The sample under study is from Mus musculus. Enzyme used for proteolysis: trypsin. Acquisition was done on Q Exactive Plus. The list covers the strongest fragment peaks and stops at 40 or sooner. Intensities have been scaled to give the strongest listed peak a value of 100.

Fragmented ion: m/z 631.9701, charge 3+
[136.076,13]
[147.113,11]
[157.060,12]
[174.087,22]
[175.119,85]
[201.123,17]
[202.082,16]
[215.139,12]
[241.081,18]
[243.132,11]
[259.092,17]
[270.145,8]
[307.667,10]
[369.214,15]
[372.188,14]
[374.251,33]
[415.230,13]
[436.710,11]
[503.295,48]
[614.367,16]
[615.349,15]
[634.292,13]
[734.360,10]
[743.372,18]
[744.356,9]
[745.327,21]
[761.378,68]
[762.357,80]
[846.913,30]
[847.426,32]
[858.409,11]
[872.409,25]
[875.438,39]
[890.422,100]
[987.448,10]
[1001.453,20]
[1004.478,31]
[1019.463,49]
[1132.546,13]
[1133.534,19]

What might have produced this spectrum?
NSFREQLEEEEEAKR
Match confidence: firm

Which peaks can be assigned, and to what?
m/z 175.119: y(1)
m/z 374.251: y(3)
m/z 503.295: y(4)
m/z 761.378: y(6)
m/z 890.422: y(7)
m/z 1019.463: y(8)
m/z 1132.546: y(9)
m/z 846.913: y(13)^2+
m/z 202.082: b(2)
m/z 634.292: b(5)
m/z 762.357: b(6)
m/z 875.438: b(7)
m/z 1004.478: b(8)
m/z 307.667: y(5)-18^2+
m/z 743.372: y(6)-18
m/z 372.188: y(6)-18^2+
m/z 872.409: y(7)-18
m/z 436.710: y(7)-18^2+
m/z 1001.453: y(8)-18
m/z 745.327: b(6)-17
m/z 858.409: b(7)-17
m/z 987.448: b(8)-17
m/z 174.087: a(2)
m/z 734.360: a(6)
m/z 215.139: internal LE-28
m/z 241.081: internal EE-18
m/z 243.132: internal LE
m/z 259.092: internal EE

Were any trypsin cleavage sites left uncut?
Yes, 2; the enzyme did not cut after R4 and K14.